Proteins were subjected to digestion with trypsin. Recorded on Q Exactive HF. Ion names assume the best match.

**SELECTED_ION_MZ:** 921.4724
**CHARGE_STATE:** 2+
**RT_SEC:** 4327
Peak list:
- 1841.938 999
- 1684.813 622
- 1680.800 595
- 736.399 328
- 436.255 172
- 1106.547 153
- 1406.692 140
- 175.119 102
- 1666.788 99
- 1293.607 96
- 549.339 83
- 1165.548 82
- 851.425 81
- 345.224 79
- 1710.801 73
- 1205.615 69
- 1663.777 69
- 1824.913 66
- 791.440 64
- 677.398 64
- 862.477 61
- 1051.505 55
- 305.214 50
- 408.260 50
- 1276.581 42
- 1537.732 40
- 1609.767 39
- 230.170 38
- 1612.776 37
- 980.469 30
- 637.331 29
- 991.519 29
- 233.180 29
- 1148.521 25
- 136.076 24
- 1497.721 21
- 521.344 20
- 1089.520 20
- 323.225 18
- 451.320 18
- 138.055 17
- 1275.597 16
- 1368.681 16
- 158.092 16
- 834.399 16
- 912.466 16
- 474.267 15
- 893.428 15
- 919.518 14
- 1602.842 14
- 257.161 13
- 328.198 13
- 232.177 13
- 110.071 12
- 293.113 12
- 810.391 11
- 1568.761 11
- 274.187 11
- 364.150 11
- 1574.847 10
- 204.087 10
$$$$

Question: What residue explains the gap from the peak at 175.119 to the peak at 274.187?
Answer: Subtraction gives 99.068, which matches the residue mass of valine (V) (99.068).

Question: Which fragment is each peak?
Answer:
  175.119 y1
  274.187 y2
  345.224 y3
  474.267 y4
  637.331 y5
  736.399 y6
  851.425 y7
  980.469 y8
  1051.505 y9
  1165.548 y10
  1293.607 y11
  1406.692 y12
  436.255 b1
  549.339 b2
  677.398 b3
  791.440 b4
  862.477 b5
  991.519 b6
  1106.547 b7
  1205.615 b8
  1368.681 b9
  1497.721 b10
  1568.761 b11
  158.092 y1-NH3
  257.161 y2-NH3
  328.198 y3-NH3
  834.399 y7-NH3
  1148.521 y10-NH3
  1275.597 y11-H2O
  1276.581 y11-NH3
  1089.520 b7-NH3
  408.260 a1
  521.344 a2
  912.466 parent-H2O++
  1841.938 parent
  293.113 internal-YE
  364.150 internal-YEA
  136.076 imm. Y
  305.214 tag ion

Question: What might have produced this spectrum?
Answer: [TMTpro]-MIQNAEDVYEAVR - 99%

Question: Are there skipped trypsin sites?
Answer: No missed sites.

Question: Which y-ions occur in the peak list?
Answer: y1, y2, y3, y4, y5, y6, y7, y8, y9, y10, y11 and y12.